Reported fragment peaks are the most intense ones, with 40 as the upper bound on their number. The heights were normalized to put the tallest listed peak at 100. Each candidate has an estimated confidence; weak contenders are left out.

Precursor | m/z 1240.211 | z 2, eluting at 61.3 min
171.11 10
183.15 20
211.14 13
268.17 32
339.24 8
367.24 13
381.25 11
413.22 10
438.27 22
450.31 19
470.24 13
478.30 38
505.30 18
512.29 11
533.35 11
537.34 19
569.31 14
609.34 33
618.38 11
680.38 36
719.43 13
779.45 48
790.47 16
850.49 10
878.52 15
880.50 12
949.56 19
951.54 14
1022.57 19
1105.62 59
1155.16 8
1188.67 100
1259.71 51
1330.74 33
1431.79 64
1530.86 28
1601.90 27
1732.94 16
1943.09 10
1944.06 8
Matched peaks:
- y5, 505.30
- y6, 618.38
- y7, 719.43
- y8, 790.47
- y12, 1188.67
- y13, 1259.71
- y14, 1330.74
- y15, 1431.79
- y16, 1530.86
- y17, 1601.90
- y18, 1732.94
- y20, 1943.09
- y23^2+, 1105.62
- y24^2+, 1155.16
- b2, 171.11
- b4, 367.24
- b6, 537.34
- b9, 878.52
- b10, 949.56
- a4, 339.24
- internal PL-CO, 183.15
- internal PL, 211.14
- internal AVP, 268.17
- internal AVPL, 381.25
- internal PIMA, 413.22
- internal PAMVA, 470.24
- internal PLGPI, 478.30
- internal PIMAV, 512.29
- internal PLGPIM, 609.34
Possible peptides:
#1 VAVPLGPIMAVTAAPAMVATLGTVTK (secure)
Modifications: none
Formula: C112H195N27O31S2
Explained intensity: 77%
Backbone bonds with an ion: 15 of 25
Protein: Serine/threonine-protein phosphatase 6 regulatory subunit 2 (PPP6R2, O75170)
Position in protein: 924-949
Protein's organism: Homo sapiens
Observed mass: 2478.407 Da
Stretches of unproven order: V1-A2, L5-G6, P7-I8, P15-V18, G22-K26

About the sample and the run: The sample originates from Homo sapiens. Ions fragmented via HCD.